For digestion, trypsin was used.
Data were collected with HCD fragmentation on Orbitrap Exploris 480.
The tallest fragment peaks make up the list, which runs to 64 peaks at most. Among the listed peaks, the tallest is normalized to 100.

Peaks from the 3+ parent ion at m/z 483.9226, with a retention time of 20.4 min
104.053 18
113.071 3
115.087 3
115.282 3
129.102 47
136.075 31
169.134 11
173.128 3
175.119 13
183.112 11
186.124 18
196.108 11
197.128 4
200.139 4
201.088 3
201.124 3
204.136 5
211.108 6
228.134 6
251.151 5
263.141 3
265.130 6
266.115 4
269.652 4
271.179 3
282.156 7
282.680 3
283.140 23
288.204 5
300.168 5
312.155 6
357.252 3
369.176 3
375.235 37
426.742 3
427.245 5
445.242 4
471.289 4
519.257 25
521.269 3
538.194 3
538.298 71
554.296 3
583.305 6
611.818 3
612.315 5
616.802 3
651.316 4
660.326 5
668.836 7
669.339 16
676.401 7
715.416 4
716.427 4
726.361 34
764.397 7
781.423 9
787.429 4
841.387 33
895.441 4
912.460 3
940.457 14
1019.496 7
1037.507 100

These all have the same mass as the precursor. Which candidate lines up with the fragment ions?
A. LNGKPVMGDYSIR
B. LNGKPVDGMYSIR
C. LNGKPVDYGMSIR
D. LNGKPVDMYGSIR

Answer B: LNGKPVDGMYSIR. The number of matched b and y ions is 14 for A, 17 for B, 13 for C and 12 for D.

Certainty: 99%
Annotation: 175.119 is y(1), 288.204 is y(2), 375.235 is y(3), 538.298 is y(4), 269.652 is y(4)++, 669.339 is y(5), 726.361 is y(6), 841.387 is y(7), 940.457 is y(8), 1037.507 is y(9), 519.257 is y(9)++, 583.305 is y(10)++, 611.818 is y(11)++, 668.836 is y(12)++, 228.134 is b(2), 781.423 is b(8), 912.460 is b(9), 271.179 is y(2)-NH3, 521.269 is y(4)-NH3, 1019.496 is y(9)-H2O, 660.326 is y(12)-NH3++, 211.108 is b(2)-NH3, 764.397 is b(8)-NH3, 895.441 is b(9)-NH3, 200.139 is a(2), 169.134 is int(PV-CO), 173.128 is int(SI-CO), 183.112 is int(SI-H2O), 186.124 is int(GK), 197.128 is int(PV), 201.124 is int(SI), 300.168 is int(NGK), 312.155 is int(PVD), 369.176 is int(PVDG), 104.053 is M immonium, 136.075 is Y immonium, 612.315 is y(11)++ isotope